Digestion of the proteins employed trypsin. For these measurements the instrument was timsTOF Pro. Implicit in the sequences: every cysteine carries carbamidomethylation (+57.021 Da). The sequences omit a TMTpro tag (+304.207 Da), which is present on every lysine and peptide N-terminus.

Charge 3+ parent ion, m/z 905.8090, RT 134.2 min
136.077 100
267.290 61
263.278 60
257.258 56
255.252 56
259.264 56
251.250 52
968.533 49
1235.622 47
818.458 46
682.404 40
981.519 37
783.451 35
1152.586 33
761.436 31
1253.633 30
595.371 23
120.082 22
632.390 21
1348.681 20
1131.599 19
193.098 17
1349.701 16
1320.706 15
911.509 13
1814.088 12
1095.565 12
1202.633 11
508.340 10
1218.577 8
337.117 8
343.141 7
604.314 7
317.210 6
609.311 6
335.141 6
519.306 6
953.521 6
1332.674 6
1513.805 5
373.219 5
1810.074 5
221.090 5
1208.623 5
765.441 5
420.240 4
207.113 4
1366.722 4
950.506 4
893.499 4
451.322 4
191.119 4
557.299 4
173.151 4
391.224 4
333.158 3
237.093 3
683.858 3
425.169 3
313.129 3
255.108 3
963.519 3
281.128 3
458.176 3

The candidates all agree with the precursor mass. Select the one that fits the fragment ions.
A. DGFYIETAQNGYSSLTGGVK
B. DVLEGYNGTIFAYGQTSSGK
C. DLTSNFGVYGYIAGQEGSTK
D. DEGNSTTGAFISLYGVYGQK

Chosen: B (DVLEGYNGTIFAYGQTSSGK). Series b and y, matched ions: 2 for A, 21 for B, 3 for C and 2 for D.

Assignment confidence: confident, 99%
Annotated peaks: 136.077 (imm. Y) | 968.533 (y7) | 1235.622 (b9-H2O) | 818.458 (b5) | 682.404 (y4) | 981.519 (b6) | 783.451 (y5) | 1152.586 (b8) | 761.436 (b4) | 1253.633 (b9) | 595.371 (y3) | 120.082 (imm. F) | 632.390 (b3) | 1131.599 (y8) | 193.098 (internal GY-CO) | 1349.701 (y10) | 911.509 (y6) | 1095.565 (b7) | 1202.633 (y9) | 508.340 (y2) | 519.306 (b2) | 953.521 (a6) | 1332.674 (y10-NH3) | 1513.805 (b11) | 221.090 (internal GY) | 765.441 (y5-H2O) | 420.240 (b1) | 1366.722 (b10) | 893.499 (y6-H2O) | 451.322 (y1) | 557.299 (y8-H2O 2+) | 963.519 (b6-H2O)